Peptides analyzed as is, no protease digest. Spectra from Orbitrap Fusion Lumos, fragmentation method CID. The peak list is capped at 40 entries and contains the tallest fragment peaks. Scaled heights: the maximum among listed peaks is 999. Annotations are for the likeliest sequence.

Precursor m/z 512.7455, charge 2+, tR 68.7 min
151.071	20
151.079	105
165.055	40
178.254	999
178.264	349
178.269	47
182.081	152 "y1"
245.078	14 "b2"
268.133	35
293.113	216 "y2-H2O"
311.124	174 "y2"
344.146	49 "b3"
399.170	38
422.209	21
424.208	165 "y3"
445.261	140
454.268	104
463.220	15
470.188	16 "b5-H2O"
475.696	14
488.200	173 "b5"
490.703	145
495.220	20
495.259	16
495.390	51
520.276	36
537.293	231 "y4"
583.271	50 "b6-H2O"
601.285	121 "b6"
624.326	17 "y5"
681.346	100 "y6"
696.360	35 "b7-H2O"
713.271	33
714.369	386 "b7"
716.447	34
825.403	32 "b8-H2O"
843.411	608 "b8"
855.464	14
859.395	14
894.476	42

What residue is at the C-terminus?
Tyrosine (Y).

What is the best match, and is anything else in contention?
DEVGSLIEY - very high

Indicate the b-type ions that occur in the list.
b2, b3, b5, b6, b7 and b8.